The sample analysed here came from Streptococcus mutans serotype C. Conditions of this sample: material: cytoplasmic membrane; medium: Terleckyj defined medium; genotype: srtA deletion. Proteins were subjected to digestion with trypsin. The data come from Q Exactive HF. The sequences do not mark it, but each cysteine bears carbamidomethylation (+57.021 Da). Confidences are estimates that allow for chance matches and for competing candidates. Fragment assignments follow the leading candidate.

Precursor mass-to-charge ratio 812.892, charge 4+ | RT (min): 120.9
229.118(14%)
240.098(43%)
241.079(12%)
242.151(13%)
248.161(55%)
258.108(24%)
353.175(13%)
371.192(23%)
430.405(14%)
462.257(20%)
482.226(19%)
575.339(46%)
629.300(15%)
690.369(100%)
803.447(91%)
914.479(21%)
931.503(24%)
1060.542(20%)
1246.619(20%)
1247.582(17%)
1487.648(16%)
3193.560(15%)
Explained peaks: [(229.118, "int. VE"), (240.098, "b_2-H2O+"), (241.079, "b_2-NH3+"), (242.151, "int. IQ"), (248.161, "y_2+"), (258.108, "b_2+"), (353.175, "b_3-H2O+"), (371.192, "b_3+"), (462.257, "y_4+"), (482.226, "b_4-NH3+"), (575.339, "y_5+"), (629.300, "b_5-NH3+"), (690.369, "y_6+"), (803.447, "y_7+"), (914.479, "y_8-NH3+"), (931.503, "y_8+"), (1060.542, "y_9+"), (1246.619, "y_11+")]
Possible sequences: {"QEIQFADGSVEHLWNTFGEEQIDLDVTK": "90%"}
Modified residues: none
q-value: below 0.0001
Measured neutral mass: 3247.539 Da
Residues whose order the peaks leave open: Q1-E2, Q4-F17, G18-E19, D25-V26, T27-K28